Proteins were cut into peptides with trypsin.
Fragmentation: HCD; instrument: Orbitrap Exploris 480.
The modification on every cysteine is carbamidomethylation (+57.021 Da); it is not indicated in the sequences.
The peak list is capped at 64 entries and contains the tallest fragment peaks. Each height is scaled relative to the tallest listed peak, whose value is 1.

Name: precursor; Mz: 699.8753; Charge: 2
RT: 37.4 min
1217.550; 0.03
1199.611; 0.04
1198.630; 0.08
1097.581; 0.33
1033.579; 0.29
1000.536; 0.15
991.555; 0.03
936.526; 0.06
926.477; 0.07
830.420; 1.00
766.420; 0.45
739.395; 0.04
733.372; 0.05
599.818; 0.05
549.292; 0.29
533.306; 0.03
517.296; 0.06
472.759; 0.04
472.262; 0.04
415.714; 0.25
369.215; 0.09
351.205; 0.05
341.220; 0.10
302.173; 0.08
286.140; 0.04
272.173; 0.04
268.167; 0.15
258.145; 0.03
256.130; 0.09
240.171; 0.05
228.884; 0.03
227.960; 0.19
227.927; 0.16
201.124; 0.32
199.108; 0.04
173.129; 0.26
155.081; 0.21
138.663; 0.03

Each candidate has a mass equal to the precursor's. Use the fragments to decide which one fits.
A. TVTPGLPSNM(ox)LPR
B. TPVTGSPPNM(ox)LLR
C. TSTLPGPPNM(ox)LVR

Option: A; peptide: TVTPGLPSNM(ox)LPR. Matched b and y ions stand at 12 for A, 3 for B and 0 for C.

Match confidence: confident
Matched peaks:
155.081 internal PG
173.129 a2
199.108 internal TP
201.124 b2
256.130 internal TPG
268.167 internal PGL
272.173 y2
302.173 b3
369.215 internal TPGL
415.714 y7 2+
472.262 y8 2+
472.759 y8 2+ iso1
517.296 y10-CH4SO 2+
549.292 y10 2+
599.818 y11 2+
733.372 y6
766.420 y7-CH4SO
830.420 y7
926.477 y8-NH3
936.526 y9-CH4SO
1000.536 y9
1033.579 y10-CH4SO
1097.581 y10
1198.630 y11